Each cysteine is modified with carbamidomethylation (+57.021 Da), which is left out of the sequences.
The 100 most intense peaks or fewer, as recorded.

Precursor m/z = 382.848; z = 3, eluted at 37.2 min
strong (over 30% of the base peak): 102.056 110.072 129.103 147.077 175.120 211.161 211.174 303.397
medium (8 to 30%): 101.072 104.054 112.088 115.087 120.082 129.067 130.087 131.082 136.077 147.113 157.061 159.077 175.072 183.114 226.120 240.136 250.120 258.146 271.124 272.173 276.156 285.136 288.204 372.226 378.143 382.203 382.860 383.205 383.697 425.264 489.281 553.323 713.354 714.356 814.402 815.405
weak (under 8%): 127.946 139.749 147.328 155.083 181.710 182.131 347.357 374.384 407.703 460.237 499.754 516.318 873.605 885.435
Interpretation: SSSATCQHLR (prob. 90%)
Calculated monoisotopic mass: 1145.5248 Da; Matched intensity: 32%; Backbone bonds with an ion: 8 of 9; From protein: Phosphatidate cytidylyltransferase, mitochondrial (CG33331, Q8INF2); Species: Drosophila melanogaster; Measured neutral mass: 1145.522 Da
Fragment ions: y1 = 175.120; y2 = 288.204; y3 = 425.264; y4 = 553.323; y5 = 713.354; y6 = 814.402; y6^2 = 407.703; y7 = 885.435; b2 = 175.072; b2-H2O = 157.061; a2 = 147.077; imm Q = 101.072; imm H = 110.072; imm R-NH3 = 112.088; y5 iso1 = 714.356; y6 iso1 = 815.405

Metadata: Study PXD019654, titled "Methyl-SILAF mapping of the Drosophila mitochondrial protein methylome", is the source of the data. The sample was obtained from Drosophila melanogaster. enzyme=trypsin. Fragmentation was done with HCD.